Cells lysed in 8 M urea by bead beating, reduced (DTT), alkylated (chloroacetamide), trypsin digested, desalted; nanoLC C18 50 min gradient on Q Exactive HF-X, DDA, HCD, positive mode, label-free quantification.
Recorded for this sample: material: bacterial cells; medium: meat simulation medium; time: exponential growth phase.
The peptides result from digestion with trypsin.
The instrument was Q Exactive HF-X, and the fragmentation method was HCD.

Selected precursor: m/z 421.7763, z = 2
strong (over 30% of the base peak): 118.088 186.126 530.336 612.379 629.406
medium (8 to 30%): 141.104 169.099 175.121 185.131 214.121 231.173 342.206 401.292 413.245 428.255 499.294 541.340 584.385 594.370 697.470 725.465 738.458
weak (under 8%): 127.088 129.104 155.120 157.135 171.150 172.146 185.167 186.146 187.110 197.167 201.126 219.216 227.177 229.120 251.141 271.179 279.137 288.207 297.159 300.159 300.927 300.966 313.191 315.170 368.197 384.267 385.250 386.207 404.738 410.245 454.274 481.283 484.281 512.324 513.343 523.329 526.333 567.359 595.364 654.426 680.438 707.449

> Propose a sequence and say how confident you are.
KADLLALV (0.99)

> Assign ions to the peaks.
118.088 y_1; 231.173 y_2; 315.170 b_3; 428.255 b_4; 541.340 b_5; 612.379 b_6; 725.465 b_7; 297.159 b_3-H2O; 410.245 b_4-H2O; 523.329 b_5-H2O; 594.370 b_6-H2O; 707.449 b_7-H2O; 172.146 a_2; 513.343 a_5; 584.385 a_6; 697.470 a_7; 300.159 ADL internal; 342.206 DLL internal; 413.245 ADLL internal

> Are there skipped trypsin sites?
1, namely after K1.

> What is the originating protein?
Small ribosomal subunit protein bS16 (rpsP, A0AB35FYG6, Leuconostoc gelidum), residues 130 to 137; it is shared, with other genes numbering 1.